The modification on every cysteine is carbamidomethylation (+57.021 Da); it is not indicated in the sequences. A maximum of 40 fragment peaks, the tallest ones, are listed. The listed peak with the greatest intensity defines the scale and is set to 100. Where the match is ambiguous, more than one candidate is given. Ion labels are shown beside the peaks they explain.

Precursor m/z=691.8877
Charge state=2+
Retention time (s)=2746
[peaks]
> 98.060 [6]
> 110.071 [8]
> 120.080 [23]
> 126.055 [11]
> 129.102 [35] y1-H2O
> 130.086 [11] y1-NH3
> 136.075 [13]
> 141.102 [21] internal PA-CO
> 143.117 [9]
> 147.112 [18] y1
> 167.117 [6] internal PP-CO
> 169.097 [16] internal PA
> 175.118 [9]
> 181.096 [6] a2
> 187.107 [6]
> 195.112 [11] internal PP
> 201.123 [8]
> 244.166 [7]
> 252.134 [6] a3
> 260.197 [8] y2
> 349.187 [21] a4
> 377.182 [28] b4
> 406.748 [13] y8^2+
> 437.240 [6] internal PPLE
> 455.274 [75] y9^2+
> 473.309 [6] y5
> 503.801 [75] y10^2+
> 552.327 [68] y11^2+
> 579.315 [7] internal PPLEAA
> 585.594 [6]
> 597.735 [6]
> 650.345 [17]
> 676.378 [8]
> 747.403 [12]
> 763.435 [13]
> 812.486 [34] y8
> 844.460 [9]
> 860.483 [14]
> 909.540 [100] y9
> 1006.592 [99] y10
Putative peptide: [Gln->pyro-Glu]-QPAPPPPLEAAALK, probability 99%
Modifications: cyclisation to pyroglutamate on the N-terminus | Error: +0.2 ppm | Cleavages seen: 7 of 13 | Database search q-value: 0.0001 | Protein match: Kinectin (Ktn1, Q61595) | Stretches of unproven order: Q1-A3, P7-E9

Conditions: Sample origin: Mus musculus. Recorded for this sample: material: keratinocytes; genotype: Cre-inducible TurboID-MAP3K1 transgenic. Digested with trypsin. Recorded with HCD fragmentation (instrument: Orbitrap Eclipse).